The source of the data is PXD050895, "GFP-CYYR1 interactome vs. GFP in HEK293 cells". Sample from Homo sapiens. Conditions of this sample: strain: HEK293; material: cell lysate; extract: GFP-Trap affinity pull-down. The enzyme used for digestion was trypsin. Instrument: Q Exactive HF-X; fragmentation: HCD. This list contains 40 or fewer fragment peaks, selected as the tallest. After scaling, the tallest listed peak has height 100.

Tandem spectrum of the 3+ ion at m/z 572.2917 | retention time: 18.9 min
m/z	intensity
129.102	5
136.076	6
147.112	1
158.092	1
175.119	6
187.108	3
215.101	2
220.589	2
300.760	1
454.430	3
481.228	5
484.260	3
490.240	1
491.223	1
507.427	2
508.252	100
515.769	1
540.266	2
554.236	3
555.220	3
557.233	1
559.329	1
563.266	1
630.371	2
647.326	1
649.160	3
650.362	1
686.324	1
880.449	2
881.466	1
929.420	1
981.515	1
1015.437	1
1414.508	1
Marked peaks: 175.12 -> y1 +R | 559.33 -> y4 +QQK | 630.37 -> y5 +A | 880.45 -> y7 +SY | 981.52 -> y8 +T | 484.26 -> b5 | 647.33 -> b6 +Y | 158.09 -> y1-17 | 136.08 -> imm. Y
Best match: RAAGQYSTSYAQQKR - 0.90
Modifications: none; Molecular formula: C72H115N25O24; Precursor mass error: -0.8 ppm; Cleavages seen: 7 of 14; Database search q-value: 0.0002; Precursor neutral mass: 1713.853 Da